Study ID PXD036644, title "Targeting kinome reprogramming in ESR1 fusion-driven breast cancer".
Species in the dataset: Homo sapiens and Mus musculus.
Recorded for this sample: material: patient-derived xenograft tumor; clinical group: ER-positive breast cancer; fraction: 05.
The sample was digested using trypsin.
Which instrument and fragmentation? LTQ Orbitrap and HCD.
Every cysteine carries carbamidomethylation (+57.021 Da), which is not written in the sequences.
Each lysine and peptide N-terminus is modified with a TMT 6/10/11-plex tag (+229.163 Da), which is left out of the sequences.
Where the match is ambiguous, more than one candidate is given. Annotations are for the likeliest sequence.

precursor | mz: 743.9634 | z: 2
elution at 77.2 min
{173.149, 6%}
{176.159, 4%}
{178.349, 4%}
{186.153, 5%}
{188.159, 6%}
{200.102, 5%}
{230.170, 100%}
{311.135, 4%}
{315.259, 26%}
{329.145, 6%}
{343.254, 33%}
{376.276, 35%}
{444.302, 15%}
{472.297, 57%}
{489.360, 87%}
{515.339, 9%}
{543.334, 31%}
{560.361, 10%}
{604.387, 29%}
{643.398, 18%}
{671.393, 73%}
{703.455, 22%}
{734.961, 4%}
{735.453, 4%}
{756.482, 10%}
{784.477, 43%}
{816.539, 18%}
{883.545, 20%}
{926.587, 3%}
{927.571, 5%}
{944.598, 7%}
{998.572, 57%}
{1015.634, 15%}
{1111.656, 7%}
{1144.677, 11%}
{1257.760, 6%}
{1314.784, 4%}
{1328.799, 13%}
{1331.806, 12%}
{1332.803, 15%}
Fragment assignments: 200.10 internal AQ, 230.17 intact tag, 311.14 internal EAQ-H2O, 315.26 a1, 329.15 internal EAQ, 343.25 b1, 376.28 y1, 444.30 a2, 472.30 b2, 489.36 y2, 515.34 a3, 543.33 b3, 604.39 y3, 643.40 a4, 671.39 b4, 703.46 y4, 734.96 p-H2O++, 735.45 p-NH3++, 756.48 a5, 784.48 b5, 816.54 y5, 883.55 b6, 926.59 y6-H2O, 927.57 y6-NH3, 944.60 y6, 998.57 b7, 1015.63 y7, 1111.66 b8, 1144.68 y8
Hits:
1. LEAQLVDLK (prob. 0.99)
Mods: only the fixed ones
Calculated mass: 1485.9172 Da
Mass error: -3.3 ppm
From protein: Golgi-associated PDZ and coiled-coil motif-containing protein (GOPC, Q9HD26)
Position in protein: 94-102
Species: Homo sapiens
Observed mass: 1485.912 Da
Order not shown by the fragments: none